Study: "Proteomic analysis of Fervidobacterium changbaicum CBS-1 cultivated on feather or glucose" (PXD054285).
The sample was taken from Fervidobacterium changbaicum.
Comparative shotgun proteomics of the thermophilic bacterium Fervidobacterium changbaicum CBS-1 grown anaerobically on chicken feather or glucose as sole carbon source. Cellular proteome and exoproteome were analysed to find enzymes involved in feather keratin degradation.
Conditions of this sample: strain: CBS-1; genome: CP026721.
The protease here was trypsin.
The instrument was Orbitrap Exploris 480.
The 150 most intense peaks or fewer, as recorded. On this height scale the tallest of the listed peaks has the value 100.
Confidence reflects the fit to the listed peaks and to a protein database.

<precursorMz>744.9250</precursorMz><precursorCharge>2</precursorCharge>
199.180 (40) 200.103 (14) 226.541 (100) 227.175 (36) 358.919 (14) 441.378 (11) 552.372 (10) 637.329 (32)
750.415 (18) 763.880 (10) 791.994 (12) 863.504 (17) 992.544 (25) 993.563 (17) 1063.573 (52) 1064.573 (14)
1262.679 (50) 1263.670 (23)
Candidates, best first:
  IIAQAELIGLYER - 99%
Modified residues: none
Calculated mass: 1487.8348 Da
Bonds covered: 6 of 12
From protein: YbhB/YbcL family Raf kinase inhibitor-like protein (CBS1_00325, A0ABX5QPM0)
Location: 141-153
Identified fragments:
a2 199.180
internal-AQ 200.103
b2 227.175
y5 637.329
y6 750.415
y7 863.504
y8 992.544
y9 1063.573
y9 M+1 1064.573
y11 1262.679